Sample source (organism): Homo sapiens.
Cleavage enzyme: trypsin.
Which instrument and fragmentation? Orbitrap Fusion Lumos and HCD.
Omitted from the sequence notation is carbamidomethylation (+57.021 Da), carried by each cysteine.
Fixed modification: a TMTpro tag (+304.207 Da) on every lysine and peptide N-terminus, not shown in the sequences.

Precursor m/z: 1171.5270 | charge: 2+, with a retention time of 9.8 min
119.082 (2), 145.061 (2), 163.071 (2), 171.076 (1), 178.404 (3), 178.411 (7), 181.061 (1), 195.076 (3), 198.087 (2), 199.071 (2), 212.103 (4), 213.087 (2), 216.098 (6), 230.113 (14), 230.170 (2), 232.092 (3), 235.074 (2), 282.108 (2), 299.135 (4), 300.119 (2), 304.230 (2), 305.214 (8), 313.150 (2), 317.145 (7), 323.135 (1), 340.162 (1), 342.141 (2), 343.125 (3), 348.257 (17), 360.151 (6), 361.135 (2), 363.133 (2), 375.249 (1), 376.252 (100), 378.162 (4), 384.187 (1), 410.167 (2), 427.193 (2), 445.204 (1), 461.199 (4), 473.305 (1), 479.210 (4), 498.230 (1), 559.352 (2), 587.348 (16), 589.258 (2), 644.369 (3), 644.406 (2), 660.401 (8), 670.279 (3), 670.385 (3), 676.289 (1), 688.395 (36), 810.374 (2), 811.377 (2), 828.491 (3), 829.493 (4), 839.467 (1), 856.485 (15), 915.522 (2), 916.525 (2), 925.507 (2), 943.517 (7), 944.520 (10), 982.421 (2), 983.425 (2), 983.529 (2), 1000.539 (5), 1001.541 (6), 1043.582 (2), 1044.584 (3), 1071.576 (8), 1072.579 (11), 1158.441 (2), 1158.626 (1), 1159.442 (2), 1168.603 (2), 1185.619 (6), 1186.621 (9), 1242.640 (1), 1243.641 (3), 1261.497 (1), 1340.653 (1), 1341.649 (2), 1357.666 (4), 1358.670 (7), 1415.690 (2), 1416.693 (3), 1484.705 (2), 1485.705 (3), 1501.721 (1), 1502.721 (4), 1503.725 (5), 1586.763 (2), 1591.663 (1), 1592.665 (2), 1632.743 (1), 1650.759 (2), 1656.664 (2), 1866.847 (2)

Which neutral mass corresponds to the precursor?
In daltons, 2341.039, from (m/z − 1.00728) × 2.

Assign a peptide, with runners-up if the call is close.
APNTPASGANGDGSM(ox)SQTQSGS, probability 99%

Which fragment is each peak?
145.061 is y2-H2O | 163.071 is y2 | 198.087 is int(NT-H2O) | 212.103 is int(PN) | 216.098 is int(NT) | 230.113 is int(QT) | 232.092 is y3-H2O | 235.074 is int(SM(ox)) | 299.135 is int(SQT-H2O) | 305.214 is cleaved tag | 313.150 is int(PNT) | 317.145 is int(SQT) | 348.257 is a1 | 360.151 is y4-H2O | 361.135 is y4-NH3 | 363.133 is int(M(ox)SQ) | 376.252 is b1 | 378.162 is y4 | 384.187 is int(NTPA) | 445.204 is int(SQTQ) | 461.199 is y5-H2O | 473.305 is b2 | 479.210 is y5 | 498.230 is int(PASGAN) | 559.352 is a3 | 587.348 is b3 | 589.258 is y6-H2O | 660.401 is a4 | 670.385 is b4-H2O | 676.289 is y7-H2O | 688.395 is b4 | 828.491 is a6 | 839.467 is b6-NH3 | 856.485 is b6 | 915.522 is a7 | 916.525 is a7 isotope | 925.507 is b7-H2O | 943.517 is b7 | 1000.539 is b8 | 1001.541 is b8 isotope | 1043.582 is a9 | 1071.576 is b9 | 1168.603 is b10-NH3 | 1185.619 is b10 | 1242.640 is b11 | 1340.653 is b12-NH3 | 1341.649 is b12-NH3 isotope | 1357.666 is b12 | 1484.705 is b14-NH3 | 1485.705 is b14-NH3 isotope | 1501.721 is b14

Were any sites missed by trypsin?
There are none.

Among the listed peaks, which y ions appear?
y2, y4 and y5.